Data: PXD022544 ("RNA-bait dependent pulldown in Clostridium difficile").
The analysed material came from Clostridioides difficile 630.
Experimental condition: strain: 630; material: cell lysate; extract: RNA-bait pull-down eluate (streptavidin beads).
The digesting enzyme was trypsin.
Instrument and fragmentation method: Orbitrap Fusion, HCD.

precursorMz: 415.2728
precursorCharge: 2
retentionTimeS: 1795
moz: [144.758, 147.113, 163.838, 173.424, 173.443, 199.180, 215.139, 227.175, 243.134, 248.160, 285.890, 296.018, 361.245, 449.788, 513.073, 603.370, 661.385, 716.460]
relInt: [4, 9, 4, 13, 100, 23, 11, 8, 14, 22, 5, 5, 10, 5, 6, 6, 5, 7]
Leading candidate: LLEILTK
Reliability: confident, 99%
Modified residues: none
Theoretical neutral mass: 828.5321 Da
Mass error: -1.2 ppm
Intensity explained: 33%
Bond coverage: 5 of 6
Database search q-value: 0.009
Protein: Iron-only hydrogenase,electron-transferring subunit HymB-like (CD630_34060, Q180Q4)
Position in protein: 500-506
Species: Clostridioides difficile
Precursor neutral mass: 828.531 Da
Interpreted peaks:
mz,ion
147.113,y1+ +K
248.160,y2+ +T
361.245,y3+ +L
603.370,y5+ +EI
716.460,y6+ +L
227.175,b2+ +LL
199.180,a2+